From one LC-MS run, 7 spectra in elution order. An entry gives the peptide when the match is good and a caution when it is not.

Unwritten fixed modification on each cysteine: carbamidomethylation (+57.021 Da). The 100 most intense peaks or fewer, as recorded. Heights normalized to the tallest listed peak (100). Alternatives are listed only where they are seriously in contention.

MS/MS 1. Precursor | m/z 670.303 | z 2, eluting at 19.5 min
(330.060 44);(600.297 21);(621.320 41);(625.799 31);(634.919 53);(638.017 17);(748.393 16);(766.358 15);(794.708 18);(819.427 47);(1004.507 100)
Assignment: S(+79.97)PAGQASSSLAQR
Match confidence: very likely, 90%
Monoisotopic mass: 1338.5929 Da
Protein's organism: Homo sapiens
Peak assignments:
y10	1004.51
y8	819.43
p-H3PO4^2+	621.32
y7	748.39

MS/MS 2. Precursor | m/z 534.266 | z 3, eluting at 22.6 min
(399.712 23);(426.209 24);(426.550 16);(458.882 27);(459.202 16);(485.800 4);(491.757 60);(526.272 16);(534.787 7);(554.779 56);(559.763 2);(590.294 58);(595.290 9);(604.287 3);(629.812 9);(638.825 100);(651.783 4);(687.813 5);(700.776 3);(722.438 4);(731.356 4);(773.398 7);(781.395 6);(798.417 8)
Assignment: LLPAGS(+79.97)PSPGSERPR
Match confidence: very likely, 90%
Monoisotopic mass: 1599.7770 Da
Protein's organism: Homo sapiens
Peak assignments:
y13-H3PO4^2+	638.83
y9^2+	491.76
y12-H3PO4^2+	590.29
y11-H3PO4^2+	554.78
y7^2+	399.71
y10-H3PO4^2+	526.27
y7	798.42
y7-NH3	781.40
y13^2+	687.81

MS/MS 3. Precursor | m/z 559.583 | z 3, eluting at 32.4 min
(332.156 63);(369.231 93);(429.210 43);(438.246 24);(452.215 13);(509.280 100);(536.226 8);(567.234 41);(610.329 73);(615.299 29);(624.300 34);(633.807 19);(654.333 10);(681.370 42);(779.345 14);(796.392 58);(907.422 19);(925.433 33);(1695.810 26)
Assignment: M(+15.99)ALPPQEDATAS(+79.97)PPR
Match confidence: near certain, 99%
Monoisotopic mass: 1675.7277 Da
Protein's organism: Homo sapiens
Peak assignments:
y5-H3PO4	509.28
y3	369.23
y6-H3PO4	610.33
y8-H3PO4	796.39
b4	429.21
y7-H3PO4	681.37
y10-H2O^2+	567.23
y12-H3PO4^2+	624.30
y9-H3PO4	925.43
y4-H3PO4	438.25
y7	779.35
int. PPQE	452.22
b6	654.33
y4	536.23

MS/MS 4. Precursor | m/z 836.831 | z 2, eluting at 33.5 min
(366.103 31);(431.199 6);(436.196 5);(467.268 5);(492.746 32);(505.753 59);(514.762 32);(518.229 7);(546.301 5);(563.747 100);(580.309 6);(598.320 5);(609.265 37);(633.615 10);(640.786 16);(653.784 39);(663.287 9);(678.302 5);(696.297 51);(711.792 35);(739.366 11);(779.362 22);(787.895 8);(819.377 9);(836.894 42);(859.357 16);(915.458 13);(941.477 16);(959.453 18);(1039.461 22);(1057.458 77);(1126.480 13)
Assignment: YSPTS(+79.97)PTYSPTS(+79.97)PK
Match confidence: likely, 80%
Close rivals: YSPTS(+79.97)PTYSPT(+79.97)SPK (long shot, 5%)
These differ only in where the modification sits.
Protein's organism: Homo sapiens
Peak assignments, taking the likeliest candidate:
y10-H3PO4^2+	563.75
y9	1057.46
y6	696.30
y5	609.27
y12^2+	711.79
y9-H2O	1039.46
y7	859.36
y10-H3PO4	1126.48
b5-H3PO4	518.23
b4-H2O	431.20
y6-H3PO4	598.32

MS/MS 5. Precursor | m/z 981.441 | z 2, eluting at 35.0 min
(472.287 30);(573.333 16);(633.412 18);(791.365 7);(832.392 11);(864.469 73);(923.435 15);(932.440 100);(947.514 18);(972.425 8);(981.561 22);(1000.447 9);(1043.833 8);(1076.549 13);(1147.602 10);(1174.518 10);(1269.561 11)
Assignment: LSSWDQAET(+79.97)PGHTPSLR
Match confidence: very likely, 90%
Monoisotopic mass: 1960.8680 Da
Protein's organism: Homo sapiens
Peak assignments:
p-H3PO4^2+	932.44
y8	864.47
y4	472.29
y9-H3PO4	947.51
y5	573.33
y10-H3PO4	1076.55
y15-H3PO4^2+	832.39
y11-H3PO4	1147.60
y10	1174.52
b9-H3PO4	1000.45
p-H2O^2+	972.43

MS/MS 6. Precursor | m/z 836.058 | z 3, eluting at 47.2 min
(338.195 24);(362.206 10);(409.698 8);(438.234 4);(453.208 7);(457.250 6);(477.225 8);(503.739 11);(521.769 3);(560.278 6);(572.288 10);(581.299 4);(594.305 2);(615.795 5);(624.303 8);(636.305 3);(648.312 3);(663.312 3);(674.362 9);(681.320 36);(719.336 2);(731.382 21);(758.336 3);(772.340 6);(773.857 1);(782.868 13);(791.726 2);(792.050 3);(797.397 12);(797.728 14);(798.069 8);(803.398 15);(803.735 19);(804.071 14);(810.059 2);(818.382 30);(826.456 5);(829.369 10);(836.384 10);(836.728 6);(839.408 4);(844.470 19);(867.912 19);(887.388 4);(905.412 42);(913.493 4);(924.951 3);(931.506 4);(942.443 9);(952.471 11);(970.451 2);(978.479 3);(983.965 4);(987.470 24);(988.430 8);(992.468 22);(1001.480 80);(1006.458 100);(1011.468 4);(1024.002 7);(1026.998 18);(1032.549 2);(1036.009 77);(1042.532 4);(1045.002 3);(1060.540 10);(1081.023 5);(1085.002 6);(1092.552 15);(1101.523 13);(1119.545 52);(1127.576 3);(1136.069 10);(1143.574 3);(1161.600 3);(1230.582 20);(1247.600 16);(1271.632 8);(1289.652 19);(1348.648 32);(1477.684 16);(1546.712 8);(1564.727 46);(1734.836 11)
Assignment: HSLPS(+79.97)GLGLSETQITSHGFDNTK
Match confidence: near certain, 99%
Monoisotopic mass: 2505.1537 Da
Protein's organism: Homo sapiens
Peak assignments:
y9	1006.46
y20-H3PO4^2+	1036.01
y10	1119.55
y14	1564.73
y8	905.41
y6	681.32
y12	1348.65
y7	818.38
y19-H3PO4^2+	987.47
b8-H3PO4	731.38
y11-NH3	1230.58
b9-H3PO4	844.47
b13-H3PO4	1289.65
p-H3PO4^3+ 13C	803.74
y16^2+	867.91
y13	1477.68
y11	1247.60
y21-H3PO4^2+	1092.55
p-H3PO4^3+	803.40
p-H3PO4^3+ 13C2	804.07
y14^2+	782.87
y10-H2O	1101.52
y9^2+	503.74
y16	1734.84
b8	829.37
y3	362.21
y22-H3PO4^2+	1136.07
b11-H3PO4	1060.54
b7-H3PO4	674.36
b9	942.44
y5	624.30
y7^2+	409.70
y4	477.23
y14-H2O	1546.71
b20-H3PO4^2+	1024.00
y8^2+	453.21
b7	772.34
y20^2+	1085.00
y10^2+	560.28
b21-H3PO4^2+	1081.02
y11-NH3^2+	615.80
b12-H3PO4^2+	581.30
b10-H2O	1011.47
y8-H2O	887.39
y15^2+	839.41
b10-H3PO4	931.51
b12-H3PO4	1161.60
y6-H2O	663.31
y14-H2O^2+	773.86

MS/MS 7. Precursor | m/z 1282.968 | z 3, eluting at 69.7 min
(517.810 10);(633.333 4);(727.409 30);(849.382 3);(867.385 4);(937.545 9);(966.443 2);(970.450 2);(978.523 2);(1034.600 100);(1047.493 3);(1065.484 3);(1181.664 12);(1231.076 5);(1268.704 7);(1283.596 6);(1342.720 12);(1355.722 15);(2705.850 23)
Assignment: FTSSQTQSPTPPKPPS(+79.97)PSFELGLSSFPPLPGAAGNLK
Match confidence: toss-up, 45%
Close rivals: FTSSQTQSPTPPKPPSPS(+79.97)FELGLSSFPPLPGAAGNLK (long shot, 10%)
These differ only in where the modification sits.
Peak assignments, taking the likeliest candidate:
y11	1034.60
y8	727.41
y14	1355.72
y12	1181.66
y27-H3PO4^2+	1342.72
y11^2+	517.81
y10	937.55
y13	1268.70
b8	867.39
b10	1065.48
b8-H2O	849.38

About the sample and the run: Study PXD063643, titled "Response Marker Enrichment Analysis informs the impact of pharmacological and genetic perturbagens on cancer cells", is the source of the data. The sample analysed here came from Homo sapiens. This study builds and validates an enrichment method, Response Marker Enrichment Analysis, for inferring the effects of drugs on cancer cells from proteomics data. In this phosphoproteomics set, three acute myeloid leukaemia cell lines (P31/FUJ, MV4-11, HL-60) were treated with cytarabine for 2, 6 or 24 hours or left as controls, in triplicate, to build compound activity marker signatures. Experimental condition: strain: MV4-11; material: acute myeloid leukaemia cell line cells; health: acute myeloid leukaemia; extract: phosphopeptide enrichment (TiO2). Protease for the digest: trypsin. Which instrument? Q Exactive.